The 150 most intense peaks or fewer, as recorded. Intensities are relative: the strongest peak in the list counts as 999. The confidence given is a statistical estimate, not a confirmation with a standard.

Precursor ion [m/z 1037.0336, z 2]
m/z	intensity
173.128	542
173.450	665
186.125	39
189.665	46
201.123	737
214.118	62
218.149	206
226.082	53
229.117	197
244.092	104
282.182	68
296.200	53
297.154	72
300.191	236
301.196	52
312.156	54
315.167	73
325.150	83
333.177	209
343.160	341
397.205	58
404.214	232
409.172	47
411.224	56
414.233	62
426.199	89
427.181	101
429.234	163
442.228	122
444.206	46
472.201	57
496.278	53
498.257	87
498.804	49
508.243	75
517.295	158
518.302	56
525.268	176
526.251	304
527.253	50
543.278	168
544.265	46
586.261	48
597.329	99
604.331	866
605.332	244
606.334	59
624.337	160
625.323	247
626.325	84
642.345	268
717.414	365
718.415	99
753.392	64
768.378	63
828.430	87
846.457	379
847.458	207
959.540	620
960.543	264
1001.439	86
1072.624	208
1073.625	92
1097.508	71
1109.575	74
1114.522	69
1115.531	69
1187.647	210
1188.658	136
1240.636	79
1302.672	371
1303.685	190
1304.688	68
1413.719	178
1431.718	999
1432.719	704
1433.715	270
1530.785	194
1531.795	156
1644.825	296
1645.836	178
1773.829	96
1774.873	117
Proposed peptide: TVVENVEDDILEISLADAK - 99%
Formula: C89H149N21O35; Calculated monoisotopic mass: 2072.0525 Da; Cleavages seen: 16 of 18; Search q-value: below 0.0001; Protein match: Transcription termination/antitermination protein NusA (nusA, A0A3E2VD11); Protein positions: 63-81; Precursor neutral mass: 2072.053 Da
Marked peaks: 173.13 [a2]; 186.13 [internal NV-CO]; 201.12 [b2]; 214.12 [internal NV]; 218.15 [y2]; 226.08 [internal EN-H2O]; 229.12 [internal VE]; 244.09 [internal EN]; 282.18 [b3-H2O]; 300.19 [b3]; 301.20 [b3 iso1]; 315.17 [y3-H2O]; 325.15 [internal VEN-H2O]; 333.18 [y3]; 343.16 [internal VEN]; 404.21 [y4]; 411.22 [b4-H2O]; 429.23 [b4]; 442.23 [internal VVEN]; 472.20 [internal ENVE]; 517.30 [y5]; 518.30 [y5 iso1]; 525.27 [b5-H2O]; 526.25 [b5-NH3]; 527.25 [b5-NH3 iso1]; 543.28 [b5]; 604.33 [y6]; 605.33 [y6 iso1]; 606.33 [y6 iso2]; 624.34 [b6-H2O]; 625.32 [b6-NH3]; 626.33 [b6-NH3 iso1]; 642.35 [b6]; 717.41 [y7]; 718.42 [y7 iso1]; 846.46 [y8]; 847.46 [y8 iso1]; 959.54 [y9]; 960.54 [y9 iso1]; 1001.44 [b9]; 1072.62 [y10]; 1073.63 [y10 iso1]; 1097.51 [b10-NH3]; 1114.52 [b10]; 1115.53 [b10 iso1]; 1187.65 [y11]; 1188.66 [y11 iso1]; 1302.67 [y12]; 1303.69 [y12 iso1]; 1304.69 [y12 iso2]; 1413.72 [y13-H2O]; 1431.72 [y13]; 1432.72 [y13 iso1]; 1433.72 [y13 iso2]; 1530.79 [y14]; 1531.80 [y14 iso1]; 1644.83 [y15]; 1645.84 [y15 iso1]

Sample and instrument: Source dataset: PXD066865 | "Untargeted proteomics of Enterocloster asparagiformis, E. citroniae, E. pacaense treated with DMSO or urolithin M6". The sample: material: cell lysate; treatment: vehicle (DMSO); time: 4 h. Cleavage enzyme: trypsin. The spectra were recorded on Orbitrap Fusion.